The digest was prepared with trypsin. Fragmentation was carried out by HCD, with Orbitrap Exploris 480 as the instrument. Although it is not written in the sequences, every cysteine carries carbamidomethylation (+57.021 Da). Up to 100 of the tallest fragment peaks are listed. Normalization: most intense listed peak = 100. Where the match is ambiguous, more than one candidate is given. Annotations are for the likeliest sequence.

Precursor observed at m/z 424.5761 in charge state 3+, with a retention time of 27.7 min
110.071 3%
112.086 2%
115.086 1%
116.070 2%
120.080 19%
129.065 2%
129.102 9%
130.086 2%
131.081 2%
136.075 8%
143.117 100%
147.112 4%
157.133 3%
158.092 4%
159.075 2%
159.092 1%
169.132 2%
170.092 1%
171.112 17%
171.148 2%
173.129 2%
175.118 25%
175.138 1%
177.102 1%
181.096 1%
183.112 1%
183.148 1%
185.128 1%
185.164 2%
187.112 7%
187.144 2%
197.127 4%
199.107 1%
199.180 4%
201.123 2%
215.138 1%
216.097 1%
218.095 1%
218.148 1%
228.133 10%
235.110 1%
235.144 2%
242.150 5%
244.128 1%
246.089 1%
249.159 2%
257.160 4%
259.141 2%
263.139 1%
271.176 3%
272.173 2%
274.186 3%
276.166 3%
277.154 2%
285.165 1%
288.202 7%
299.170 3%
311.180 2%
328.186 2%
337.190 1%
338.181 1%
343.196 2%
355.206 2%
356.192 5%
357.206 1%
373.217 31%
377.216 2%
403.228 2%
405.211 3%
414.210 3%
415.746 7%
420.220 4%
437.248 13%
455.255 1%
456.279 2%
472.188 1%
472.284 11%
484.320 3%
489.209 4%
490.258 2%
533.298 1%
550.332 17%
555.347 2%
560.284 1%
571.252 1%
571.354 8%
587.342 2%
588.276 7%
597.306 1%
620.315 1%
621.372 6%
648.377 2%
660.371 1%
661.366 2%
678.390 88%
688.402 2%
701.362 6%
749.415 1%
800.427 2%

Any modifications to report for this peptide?
Negative.

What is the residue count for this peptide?
11 residues.

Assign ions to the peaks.
175.118: y1+
276.166: y2+
373.217: y3+
187.112: y3++
472.284: y4+
571.354: y5+
246.089: b2+
489.209: b4+
588.276: b5+
701.362: b6+
800.427: b7+
158.092: y1-NH3+
259.141: y2-NH3+
355.206: y3-H2O+
356.192: y3-NH3+
455.255: y4-NH3+
228.133: y4-NH3++
472.188: b4-NH3+
571.252: b5-NH3+
218.095: a2+
560.284: a5+
328.186: int(DVL)
343.196: int(KDV)
456.279: int(KDVL)
112.086: immonium R-NH3

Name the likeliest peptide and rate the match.
NMKDVLVVPTR
Conf.: 99%

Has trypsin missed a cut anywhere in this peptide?
Cleavage did not occur after K3; the total is 1.

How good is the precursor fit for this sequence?
The deviation from the calculated m/z of 424.5762 is -0.2 ppm.

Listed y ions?
y1, y2, y3, y4 and y5.

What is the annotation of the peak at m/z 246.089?
The ion observed at m/z 246.089 is b2+. It represents the first 2 residues (NM), charge 1+.